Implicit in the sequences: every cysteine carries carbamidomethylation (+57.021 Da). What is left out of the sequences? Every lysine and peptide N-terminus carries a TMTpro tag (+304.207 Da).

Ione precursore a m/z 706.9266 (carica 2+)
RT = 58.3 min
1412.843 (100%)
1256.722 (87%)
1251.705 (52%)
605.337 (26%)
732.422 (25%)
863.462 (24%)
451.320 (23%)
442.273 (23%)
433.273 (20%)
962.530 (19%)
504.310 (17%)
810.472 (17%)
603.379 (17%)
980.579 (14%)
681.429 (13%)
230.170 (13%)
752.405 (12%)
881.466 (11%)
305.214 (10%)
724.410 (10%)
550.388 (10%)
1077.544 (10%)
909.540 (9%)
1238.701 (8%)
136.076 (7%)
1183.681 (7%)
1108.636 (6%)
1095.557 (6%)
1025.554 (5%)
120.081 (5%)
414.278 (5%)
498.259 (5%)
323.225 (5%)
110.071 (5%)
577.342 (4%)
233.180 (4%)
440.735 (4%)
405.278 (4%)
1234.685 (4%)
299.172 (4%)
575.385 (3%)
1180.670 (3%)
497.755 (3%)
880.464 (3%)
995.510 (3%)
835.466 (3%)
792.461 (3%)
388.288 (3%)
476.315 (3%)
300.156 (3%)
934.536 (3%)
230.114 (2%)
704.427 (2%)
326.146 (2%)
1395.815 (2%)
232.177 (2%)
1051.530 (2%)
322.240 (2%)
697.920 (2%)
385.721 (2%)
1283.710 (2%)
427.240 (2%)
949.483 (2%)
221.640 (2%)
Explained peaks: 451.320: y1 +K | 550.388: y2 +V | 681.429: y3 +M | 810.472: y4 +E | 909.540: y5 +V | 980.579: y6 +A | 433.273: b1 +Q | 504.310: b2 +A | 603.379: b3 +V | 732.422: b4 +E | 863.462: b5 +M | 962.530: b6 +V | 792.461: y4-H2O | 405.278: a1 | 476.315: a2 | 575.385: a3 | 704.427: a4 | 835.466: a5 | 934.536: a6 | 697.920: parent-H2O++ | 1412.843: parent | 300.156: int. AVE | 305.214: cleaved tag
Ranking:
  QAVEMVK (99%)
Modifications: only the fixed ones; Source protein: Heat shock 70 kDa protein 13 (Hspa13, O35162); Neutral mass: 1411.839 Da; Order not shown by the fragments: none

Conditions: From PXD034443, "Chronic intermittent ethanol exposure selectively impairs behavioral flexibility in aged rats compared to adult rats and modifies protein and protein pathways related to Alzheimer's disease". The sample material stems from Rattus norvegicus. Conditions of this sample: material: hippocampus; time: young adult (8 weeks old at start); tmt mix: ethanol gavage and water gavage rats; fraction: 3. The digest was prepared with trypsin. The instrument was Q Exactive HF.